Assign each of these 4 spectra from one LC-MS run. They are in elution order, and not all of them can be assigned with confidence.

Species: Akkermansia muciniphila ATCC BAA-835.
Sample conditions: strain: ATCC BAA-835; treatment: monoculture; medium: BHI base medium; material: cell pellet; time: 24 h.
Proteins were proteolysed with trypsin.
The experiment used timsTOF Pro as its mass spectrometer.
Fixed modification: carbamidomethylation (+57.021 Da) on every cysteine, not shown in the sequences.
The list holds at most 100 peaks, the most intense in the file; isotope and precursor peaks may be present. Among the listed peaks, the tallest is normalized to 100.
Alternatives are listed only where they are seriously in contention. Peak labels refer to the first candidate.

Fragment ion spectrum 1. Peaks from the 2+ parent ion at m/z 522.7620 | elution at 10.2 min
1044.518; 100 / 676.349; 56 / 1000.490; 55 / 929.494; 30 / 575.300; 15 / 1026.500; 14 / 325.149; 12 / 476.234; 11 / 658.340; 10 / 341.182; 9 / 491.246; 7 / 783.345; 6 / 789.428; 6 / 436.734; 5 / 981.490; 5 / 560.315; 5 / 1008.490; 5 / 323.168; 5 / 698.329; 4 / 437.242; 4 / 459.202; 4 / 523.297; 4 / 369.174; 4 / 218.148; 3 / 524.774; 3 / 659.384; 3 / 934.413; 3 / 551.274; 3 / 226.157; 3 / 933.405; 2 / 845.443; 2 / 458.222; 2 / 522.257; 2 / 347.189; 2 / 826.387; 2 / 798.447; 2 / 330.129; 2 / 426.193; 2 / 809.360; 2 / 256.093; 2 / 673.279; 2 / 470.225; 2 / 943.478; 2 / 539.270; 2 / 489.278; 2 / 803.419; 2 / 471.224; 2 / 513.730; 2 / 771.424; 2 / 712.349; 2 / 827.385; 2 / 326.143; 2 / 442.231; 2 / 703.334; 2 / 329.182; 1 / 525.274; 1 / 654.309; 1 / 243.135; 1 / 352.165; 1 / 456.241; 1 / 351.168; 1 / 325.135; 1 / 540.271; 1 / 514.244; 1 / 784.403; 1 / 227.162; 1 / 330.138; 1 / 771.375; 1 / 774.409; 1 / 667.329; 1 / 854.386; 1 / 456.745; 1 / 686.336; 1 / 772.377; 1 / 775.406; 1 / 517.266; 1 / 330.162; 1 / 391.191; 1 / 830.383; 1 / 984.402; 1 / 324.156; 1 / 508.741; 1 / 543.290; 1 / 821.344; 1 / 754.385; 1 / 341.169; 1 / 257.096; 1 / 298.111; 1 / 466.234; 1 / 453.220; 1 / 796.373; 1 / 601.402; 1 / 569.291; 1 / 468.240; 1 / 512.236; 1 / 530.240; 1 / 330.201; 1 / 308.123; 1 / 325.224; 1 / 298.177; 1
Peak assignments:
y2	218.148
b3	256.093
y3-H2O	329.182
int(EEA)	330.129
y3-NH3	330.162
a4	341.182
y3	347.189
b4-H2O	351.168
b4	369.174
y8++	436.734
y9-H2O++	456.241
y9-H2O++ isotope	456.745
y4-H2O	458.222
y4-NH3	459.202
b5	470.225
y4	476.234
parent-NH3++	514.244
b6-H2O	551.274
b6	569.291
y5	575.300
y6-H2O	658.340
y6	676.349
b7	698.329
y7-H2O	771.424
y7	789.428
b8-H2O	809.360
y9	929.494
parent	1044.518
Ranking:
- DGT[-18.0106]ITVEEAK	highly likely, 85%
Modified residues: dehydration on T3; Intensity explained: 57%; Protein match: Chaperonin GroEL (groEL, B2UKV8); Order taken from the database: A9-K10

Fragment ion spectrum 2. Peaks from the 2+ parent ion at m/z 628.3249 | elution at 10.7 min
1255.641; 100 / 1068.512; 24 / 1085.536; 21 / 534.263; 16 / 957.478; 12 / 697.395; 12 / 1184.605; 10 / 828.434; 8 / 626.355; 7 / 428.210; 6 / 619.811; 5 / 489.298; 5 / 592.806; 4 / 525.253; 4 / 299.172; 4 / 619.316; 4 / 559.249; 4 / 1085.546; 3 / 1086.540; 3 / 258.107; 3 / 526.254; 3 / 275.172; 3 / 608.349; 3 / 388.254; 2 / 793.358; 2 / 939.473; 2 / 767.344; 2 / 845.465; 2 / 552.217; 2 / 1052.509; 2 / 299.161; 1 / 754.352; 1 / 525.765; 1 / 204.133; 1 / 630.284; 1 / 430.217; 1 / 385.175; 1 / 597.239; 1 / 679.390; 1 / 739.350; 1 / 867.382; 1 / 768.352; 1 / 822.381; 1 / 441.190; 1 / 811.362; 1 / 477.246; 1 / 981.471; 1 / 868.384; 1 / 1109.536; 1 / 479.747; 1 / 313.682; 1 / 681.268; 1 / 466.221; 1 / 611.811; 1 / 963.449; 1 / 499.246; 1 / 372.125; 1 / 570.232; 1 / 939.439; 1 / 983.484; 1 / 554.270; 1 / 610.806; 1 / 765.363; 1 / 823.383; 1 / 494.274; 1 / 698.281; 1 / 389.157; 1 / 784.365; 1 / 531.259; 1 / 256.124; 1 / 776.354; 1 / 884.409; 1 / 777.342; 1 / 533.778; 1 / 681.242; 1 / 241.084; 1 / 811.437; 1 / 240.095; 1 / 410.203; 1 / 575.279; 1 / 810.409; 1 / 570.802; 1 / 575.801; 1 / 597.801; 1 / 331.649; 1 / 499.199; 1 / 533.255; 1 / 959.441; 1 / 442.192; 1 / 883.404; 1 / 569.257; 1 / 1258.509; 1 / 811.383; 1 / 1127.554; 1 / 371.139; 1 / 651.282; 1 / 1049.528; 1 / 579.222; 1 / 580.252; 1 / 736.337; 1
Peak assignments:
y2	204.133
int(QE-H2O)	240.095
int(QE)	258.107
y3	275.172
b3	299.172
y6++	313.682
y4	388.254
b4-H2O	410.203
b4	428.210
int(MAHT)	441.190
int(MAHT) isotope	442.192
y5	489.298
a5	531.259
y10-H2O++	534.263
b5	559.249
y11++	592.806
y6-H2O	608.349
parent-H2O++	619.316
parent-NH3++	619.811
y6	626.355
b6	630.284
y7-H2O	679.390
y7	697.395
a7	739.350
b7	767.344
b7 isotope	768.352
y8-H2O	810.409
y8	828.434
y9-H2O	939.473
y9	957.478
b9-H2O	963.449
b9	981.471
b10	1052.509
y10-NH3	1068.512
y10	1085.546
y10 isotope	1086.540
b11	1109.536
y11	1184.605
parent	1255.641
Ranking:
- AVQEMAHTLAGK	almost certain, 99%
Modified residues: none; Intensity explained: 78%; Protein match: Chaperone protein DnaK (dnaK, B2UKV6); Order taken from the database: none

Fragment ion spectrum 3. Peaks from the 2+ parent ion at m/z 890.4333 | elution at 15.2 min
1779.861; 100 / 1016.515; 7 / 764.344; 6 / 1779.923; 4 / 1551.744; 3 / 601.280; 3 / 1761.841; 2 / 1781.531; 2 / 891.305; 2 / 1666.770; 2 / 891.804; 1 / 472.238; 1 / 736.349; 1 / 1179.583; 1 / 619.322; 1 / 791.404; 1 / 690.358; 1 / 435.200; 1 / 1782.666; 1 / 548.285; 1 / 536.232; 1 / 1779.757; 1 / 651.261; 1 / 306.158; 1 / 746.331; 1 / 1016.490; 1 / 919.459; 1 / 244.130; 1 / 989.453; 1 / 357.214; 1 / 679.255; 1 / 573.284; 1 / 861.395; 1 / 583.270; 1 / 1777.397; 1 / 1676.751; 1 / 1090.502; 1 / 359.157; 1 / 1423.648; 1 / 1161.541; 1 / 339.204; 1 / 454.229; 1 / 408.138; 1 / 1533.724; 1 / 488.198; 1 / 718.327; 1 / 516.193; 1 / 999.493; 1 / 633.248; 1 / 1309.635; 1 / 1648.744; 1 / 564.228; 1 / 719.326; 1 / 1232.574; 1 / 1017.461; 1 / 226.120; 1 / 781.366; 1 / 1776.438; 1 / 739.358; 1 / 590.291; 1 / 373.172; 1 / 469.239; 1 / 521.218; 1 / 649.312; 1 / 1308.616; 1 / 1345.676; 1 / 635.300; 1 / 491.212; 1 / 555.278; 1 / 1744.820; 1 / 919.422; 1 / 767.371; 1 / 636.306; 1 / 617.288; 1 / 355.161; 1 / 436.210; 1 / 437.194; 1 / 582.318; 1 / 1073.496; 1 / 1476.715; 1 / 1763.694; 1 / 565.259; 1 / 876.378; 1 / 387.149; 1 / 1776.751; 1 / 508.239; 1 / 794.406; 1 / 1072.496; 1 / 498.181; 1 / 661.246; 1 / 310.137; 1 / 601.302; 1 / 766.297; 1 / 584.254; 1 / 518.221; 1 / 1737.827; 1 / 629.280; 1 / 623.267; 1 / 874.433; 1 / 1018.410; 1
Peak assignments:
y2	306.158
b3-H2O	339.204
b3	357.214
y3	435.200
b4-H2O	454.229
b4	472.238
y4	548.285
a5	573.284
b5-H2O	583.270
b5-NH3	584.254
y10++	590.291
b5	601.280
y5	619.322
y6	690.358
a6	736.349
b6-H2O	746.331
b6	764.344
y13-H2O++	767.371
y7	791.404
b7	861.395
y8	919.459
b8	989.453
y9-NH3	999.493
y9	1016.515
b9-H2O	1072.496
b9-H2O isotope	1073.496
b9	1090.502
b10	1161.541
y10	1179.583
b11	1232.574
y11	1308.616
y12	1423.648
y13-H2O	1533.724
y13	1551.744
y14-H2O	1648.744
y14	1666.770
parent	1779.861
Ranking:
- IDKDEYPQTAAIEMR	highly likely, 90%
Modified residues: none; Intensity explained: 88%; Protein match: Glutamate decarboxylase (Amuc_0372, B2UN99); Order taken from the database: M14-R15

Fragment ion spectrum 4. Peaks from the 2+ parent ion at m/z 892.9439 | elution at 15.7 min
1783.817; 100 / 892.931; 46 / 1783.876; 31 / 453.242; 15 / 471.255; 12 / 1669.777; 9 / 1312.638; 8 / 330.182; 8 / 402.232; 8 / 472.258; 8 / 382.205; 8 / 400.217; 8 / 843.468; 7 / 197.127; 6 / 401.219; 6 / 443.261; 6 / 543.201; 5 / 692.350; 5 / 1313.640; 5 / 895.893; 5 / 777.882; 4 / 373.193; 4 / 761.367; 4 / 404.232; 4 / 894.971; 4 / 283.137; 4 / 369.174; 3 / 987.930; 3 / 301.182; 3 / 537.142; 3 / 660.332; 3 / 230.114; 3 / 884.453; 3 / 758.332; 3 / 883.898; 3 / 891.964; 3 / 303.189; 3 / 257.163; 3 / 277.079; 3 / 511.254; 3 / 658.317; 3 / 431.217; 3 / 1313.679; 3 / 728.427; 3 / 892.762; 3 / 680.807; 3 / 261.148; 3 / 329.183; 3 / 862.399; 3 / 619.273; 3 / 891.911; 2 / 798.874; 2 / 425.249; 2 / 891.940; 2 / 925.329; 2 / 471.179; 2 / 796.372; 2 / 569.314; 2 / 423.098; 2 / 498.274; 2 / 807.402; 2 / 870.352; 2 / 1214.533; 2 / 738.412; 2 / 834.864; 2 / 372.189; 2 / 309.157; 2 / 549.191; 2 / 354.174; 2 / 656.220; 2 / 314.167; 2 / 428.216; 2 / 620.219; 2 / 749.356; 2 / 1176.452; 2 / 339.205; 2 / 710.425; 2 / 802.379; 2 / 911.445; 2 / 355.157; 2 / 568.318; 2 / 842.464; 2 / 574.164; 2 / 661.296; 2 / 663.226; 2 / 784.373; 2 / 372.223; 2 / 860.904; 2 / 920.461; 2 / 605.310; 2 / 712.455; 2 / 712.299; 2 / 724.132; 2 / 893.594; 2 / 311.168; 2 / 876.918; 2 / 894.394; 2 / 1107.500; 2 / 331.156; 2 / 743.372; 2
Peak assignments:
b3	230.114
b4-H2O	311.168
b4	329.183
a5	372.223
b5-H2O	382.205
b5	400.217
a6	443.261
b6-H2O	453.242
b6	471.255
b7	568.318
y13++	692.350
y8	842.464
y8 isotope	843.468
y12	1312.638
y12 isotope	1313.640
Ranking:
- AASVAAPDEEPAEGISLR as its M+2 isotope	about even, 45%